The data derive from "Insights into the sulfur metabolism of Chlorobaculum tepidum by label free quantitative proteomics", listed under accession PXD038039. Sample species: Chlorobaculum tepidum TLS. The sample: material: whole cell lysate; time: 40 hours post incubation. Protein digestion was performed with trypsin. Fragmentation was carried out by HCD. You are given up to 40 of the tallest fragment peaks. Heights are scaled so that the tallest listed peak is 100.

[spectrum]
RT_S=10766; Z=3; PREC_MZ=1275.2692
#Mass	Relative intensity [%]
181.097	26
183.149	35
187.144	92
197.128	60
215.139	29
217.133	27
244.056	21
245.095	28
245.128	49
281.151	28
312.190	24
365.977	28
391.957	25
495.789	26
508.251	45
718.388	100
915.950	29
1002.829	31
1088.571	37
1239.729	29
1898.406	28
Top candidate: TLPVPMMNVLNGGAHADNTVDFQEFM[Oxidation]IM[Oxidation]PIGFER [20%]; or TLPVPM[Oxidation]MNVLNGGAHADNTVDFQEFM[Oxidation]IMPIGFER [10%]; or TLPVPMM[Oxidation]NVLNGGAHADNTVDFQEFM[Oxidation]IMPIGFER [10%]; or TLPVPM[Oxidation]MNVLNGGAHADNTVDFQEFMIM[Oxidation]PIGFER [10%]
Explained peaks (best match): y6 at 718.39, a2 at 187.14, b2-H2O at 197.13, y4 at 508.25, b2 at 215.14, internal-M[Oxidation]P at 245.10, b3 at 312.19